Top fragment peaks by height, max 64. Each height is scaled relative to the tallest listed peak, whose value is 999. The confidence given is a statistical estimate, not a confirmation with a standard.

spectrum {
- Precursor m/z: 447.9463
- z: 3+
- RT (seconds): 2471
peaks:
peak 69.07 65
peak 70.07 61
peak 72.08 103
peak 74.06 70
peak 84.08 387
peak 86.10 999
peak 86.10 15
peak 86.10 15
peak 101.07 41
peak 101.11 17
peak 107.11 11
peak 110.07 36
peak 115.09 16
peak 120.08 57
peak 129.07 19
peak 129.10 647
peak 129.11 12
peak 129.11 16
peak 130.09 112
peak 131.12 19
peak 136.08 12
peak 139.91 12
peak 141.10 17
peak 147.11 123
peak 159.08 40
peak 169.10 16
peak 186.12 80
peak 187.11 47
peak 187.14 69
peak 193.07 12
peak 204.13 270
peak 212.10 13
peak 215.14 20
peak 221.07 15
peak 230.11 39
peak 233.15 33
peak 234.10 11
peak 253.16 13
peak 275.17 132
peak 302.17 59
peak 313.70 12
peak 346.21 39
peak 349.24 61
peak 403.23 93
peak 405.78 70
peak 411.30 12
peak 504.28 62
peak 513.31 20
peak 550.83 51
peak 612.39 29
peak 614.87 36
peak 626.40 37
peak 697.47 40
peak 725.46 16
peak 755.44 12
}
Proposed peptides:
  IKLRDVLTGAAGK (prob. 99%)
Modifications: none; Calculated mass: 1340.8140 Da; Precursor mass error: +2.3 ppm; Intensity explained: 84%; Cleavages seen: 10 of 12; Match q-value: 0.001; Stretches of unproven order: L3-D5
Explained peaks:
y(1)	147.11
y(1)++	74.06
y(2)	204.13
y(3)	275.17
y(4)	346.21
y(5)	403.23
y(6)	504.28
y(11)++	550.83
y(12)++	614.87
b(5)	626.40
b(5)++	313.70
b(6)	725.46
y(1)-H2O	129.10
y(1)-NH3	130.09
y(2)-H2O	186.12
y(2)-NH3	187.11
a(6)	697.47
GA-CO internal	101.07
GA internal	129.07
TG internal	159.08
LT-CO internal	187.14
TGA-H2O internal	212.10
LT internal	215.14
TGA internal	230.11
KLRD internal	513.31
V immonium	72.08
K-NH3 immonium	84.08
L/I immonium	86.10
K immonium	101.11
R immonium	129.11

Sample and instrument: This sample is of Arabidopsis thaliana origin. The sample: strain: Col-0; genotype: wild type; extract: heat-stable protein fraction. Proteins were proteolysed with trypsin. MS2 spectra: HCD, acquired on Q Exactive HF.